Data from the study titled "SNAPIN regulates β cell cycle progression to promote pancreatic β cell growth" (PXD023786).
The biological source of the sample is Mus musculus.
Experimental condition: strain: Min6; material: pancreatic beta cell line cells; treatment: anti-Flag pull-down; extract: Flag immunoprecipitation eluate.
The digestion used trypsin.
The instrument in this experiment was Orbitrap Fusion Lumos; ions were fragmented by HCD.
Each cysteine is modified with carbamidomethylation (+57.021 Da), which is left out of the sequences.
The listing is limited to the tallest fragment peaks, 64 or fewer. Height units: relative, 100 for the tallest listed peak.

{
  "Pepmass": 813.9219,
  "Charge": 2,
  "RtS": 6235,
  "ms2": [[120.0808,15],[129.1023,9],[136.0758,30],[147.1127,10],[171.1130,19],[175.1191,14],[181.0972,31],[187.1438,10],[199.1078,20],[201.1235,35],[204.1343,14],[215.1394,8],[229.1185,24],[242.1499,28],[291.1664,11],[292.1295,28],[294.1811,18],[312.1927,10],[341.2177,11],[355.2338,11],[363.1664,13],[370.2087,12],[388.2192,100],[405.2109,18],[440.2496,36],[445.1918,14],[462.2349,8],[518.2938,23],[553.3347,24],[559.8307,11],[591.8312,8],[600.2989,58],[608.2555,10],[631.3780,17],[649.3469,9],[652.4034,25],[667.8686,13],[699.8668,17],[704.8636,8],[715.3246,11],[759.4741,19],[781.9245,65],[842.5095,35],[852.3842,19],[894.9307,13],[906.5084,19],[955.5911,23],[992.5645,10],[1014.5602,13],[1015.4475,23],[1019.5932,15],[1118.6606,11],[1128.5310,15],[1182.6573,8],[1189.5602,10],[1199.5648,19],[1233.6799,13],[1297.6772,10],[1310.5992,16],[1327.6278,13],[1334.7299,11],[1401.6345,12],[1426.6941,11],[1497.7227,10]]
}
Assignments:
- 175.1191: y1 +R
- 405.2109: y3 +TE
- 518.2938: y4 +L
- 631.3780: y5 +I
- 759.4741: y6 +K
- 906.5084: y7 +M[+15.9949]
- 1019.5932: y8 +L
- 1182.6573: y9 +Y
- 591.8312: y9 2+
- 1297.6772: y10 +D
- 649.3469: y10 2+
- 699.8668: y11 2+ +T
- 229.1185: b2 +DL
- 445.1918: b4 +TD
- 608.2555: b5 +Y
- 842.5095: y7-CH4SO
- 955.5911: y8-CH4SO
- 1118.6606: y9-CH4SO
- 559.8307: y9-CH4SO 2+
- 1233.6799: y10-CH4SO
- 1334.7299: y11-CH4SO
- 667.8686: y11-CH4SO 2+
- 201.1235: a2
- 781.9245: prec-CH4SO 2+
- 136.0758: imm(Y)
Top candidate: DLTDYLM[+15.9949]KILTER
Assignment confidence: firm
Other possibilities: -
PTMs: oxidation on M7; Formula: C71H119N17O24S; Precursor mass error: -2.6 ppm; Intensity explained: 39%; Bond coverage: 10 of 12; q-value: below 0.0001; Precursor neutral mass: 1625.829 Da